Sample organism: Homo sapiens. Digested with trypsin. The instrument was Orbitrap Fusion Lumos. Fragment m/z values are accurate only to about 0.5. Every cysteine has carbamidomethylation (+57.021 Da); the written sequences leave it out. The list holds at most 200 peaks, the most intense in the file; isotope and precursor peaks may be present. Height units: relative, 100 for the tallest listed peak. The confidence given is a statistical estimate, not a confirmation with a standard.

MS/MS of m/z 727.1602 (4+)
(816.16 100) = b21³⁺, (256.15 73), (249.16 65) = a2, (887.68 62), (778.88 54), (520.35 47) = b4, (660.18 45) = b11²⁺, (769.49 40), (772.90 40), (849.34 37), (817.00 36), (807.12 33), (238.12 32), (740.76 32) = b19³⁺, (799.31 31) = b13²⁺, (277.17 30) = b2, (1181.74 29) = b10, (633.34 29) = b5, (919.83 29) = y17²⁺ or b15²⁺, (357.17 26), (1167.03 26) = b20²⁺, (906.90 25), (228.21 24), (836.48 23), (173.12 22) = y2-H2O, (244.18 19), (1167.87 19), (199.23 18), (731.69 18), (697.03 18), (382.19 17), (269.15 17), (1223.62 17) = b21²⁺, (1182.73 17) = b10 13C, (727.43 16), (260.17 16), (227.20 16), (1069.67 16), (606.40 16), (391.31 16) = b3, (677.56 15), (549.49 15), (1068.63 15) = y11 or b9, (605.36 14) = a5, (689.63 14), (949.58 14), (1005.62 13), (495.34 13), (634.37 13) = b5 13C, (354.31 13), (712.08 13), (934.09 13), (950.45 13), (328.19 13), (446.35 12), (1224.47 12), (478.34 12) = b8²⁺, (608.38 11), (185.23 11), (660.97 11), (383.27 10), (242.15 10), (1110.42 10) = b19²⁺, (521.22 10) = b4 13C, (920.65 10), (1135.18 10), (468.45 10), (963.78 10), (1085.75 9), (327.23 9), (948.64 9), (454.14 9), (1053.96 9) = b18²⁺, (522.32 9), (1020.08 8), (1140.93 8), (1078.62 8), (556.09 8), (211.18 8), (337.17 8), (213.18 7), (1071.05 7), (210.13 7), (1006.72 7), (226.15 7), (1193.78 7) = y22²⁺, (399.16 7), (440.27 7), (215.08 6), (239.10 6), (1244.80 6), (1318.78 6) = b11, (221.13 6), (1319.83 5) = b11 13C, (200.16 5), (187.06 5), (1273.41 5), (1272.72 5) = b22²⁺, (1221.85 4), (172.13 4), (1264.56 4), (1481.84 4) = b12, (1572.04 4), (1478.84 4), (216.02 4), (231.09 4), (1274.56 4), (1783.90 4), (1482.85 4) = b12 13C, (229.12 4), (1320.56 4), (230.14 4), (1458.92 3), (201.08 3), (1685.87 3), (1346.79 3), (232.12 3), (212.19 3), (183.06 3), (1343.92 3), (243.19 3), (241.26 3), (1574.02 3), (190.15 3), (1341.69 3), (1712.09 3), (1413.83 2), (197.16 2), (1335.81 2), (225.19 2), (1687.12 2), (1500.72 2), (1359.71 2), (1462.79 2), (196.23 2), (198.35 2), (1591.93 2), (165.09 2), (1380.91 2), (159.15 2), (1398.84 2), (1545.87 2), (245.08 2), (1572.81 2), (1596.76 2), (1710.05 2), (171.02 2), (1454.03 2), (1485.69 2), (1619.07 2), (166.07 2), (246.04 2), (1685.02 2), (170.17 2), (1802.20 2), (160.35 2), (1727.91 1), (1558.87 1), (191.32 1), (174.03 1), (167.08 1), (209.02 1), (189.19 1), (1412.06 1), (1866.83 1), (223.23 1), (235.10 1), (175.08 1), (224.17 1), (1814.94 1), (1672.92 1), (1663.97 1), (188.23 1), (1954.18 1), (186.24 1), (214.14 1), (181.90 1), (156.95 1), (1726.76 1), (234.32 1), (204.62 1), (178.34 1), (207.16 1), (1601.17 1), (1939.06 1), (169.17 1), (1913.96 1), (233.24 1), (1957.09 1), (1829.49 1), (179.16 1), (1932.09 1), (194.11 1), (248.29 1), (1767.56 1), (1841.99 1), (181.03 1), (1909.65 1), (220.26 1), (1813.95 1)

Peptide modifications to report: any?
No, none to report.

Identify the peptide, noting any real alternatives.
YLNEIKPPIIHYDLKPGNILLVNGTA (confidence 99%)